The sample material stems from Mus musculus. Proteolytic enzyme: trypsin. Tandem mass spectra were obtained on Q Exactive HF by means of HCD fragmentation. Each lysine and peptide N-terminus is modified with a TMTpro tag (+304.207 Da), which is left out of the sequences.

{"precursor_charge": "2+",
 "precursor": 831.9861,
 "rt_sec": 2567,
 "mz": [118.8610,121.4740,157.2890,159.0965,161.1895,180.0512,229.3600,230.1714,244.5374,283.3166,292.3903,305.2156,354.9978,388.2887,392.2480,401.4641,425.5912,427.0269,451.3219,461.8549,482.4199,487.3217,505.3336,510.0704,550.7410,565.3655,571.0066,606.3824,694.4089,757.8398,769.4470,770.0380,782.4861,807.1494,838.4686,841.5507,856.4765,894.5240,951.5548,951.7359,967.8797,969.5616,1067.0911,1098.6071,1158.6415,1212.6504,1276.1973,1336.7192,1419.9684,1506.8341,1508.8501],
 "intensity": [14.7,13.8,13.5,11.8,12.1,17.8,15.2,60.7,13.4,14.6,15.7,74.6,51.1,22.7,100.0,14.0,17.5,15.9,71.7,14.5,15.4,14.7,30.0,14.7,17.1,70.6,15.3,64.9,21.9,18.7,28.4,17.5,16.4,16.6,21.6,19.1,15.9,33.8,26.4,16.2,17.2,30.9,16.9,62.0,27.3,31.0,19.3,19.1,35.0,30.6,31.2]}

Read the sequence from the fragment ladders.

At charge 2+, a precursor m/z of 831.9861 gives a neutral mass of 1661.958 Da.

Stepping through the y ions from the C-terminus, beginning from water plus a proton (19.018):
y1 451.3219: +432.3041 = K(+304.21)
y2 565.3655: +114.0436 = N
y3 694.4089: +129.0434 = E
y5 894.5240: +200.1151 = perhaps L/I + S, or T + V (order unknown)
y7 1158.6415: +264.1175 = perhaps T + Y (order unknown)
The whole peptide (MH+) lies 504.32 above the last y ion, matching perhaps L/I + S, or T + V, after taking off the terminal +304.21 (order unknown)

Series: b; read from: N-terminus; start: a proton (1.007):
b1 392.2480: +391.2407 = S with the terminal +304.21
b2 505.3336: +113.0856 = L/I
b3 606.3824: +101.0488 = T
b4 769.4470: +163.0646 = Y
b5 856.4765: +87.0295 = S
b6 969.5616: +113.0851 = L/I
b7 1098.6071: +129.0455 = E
b8 1212.6504: +114.0433 = N
End of the b ladder to MH+ - H2O: 432.30 = K(+304.21)

SITYSLENK matches; calculated mass 1661.949 Da. Caveat: nothing in these steps tells L from I.

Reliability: 99%
Peak assignments: 392.2480 b1, 305.2156 cleaved tag, 451.3219 y1, 565.3655 y2, 606.3824 b3, 1098.6071 b7, 894.5240 y5, 1212.6504 b8, 969.5616 b6, 505.3336 b2, 769.4470 b4, 1158.6415 y7, 951.5548 b6-H2O, 694.4089 y3, 838.4686 b5-H2O, 856.4765 b5, 487.3217 b2-H2O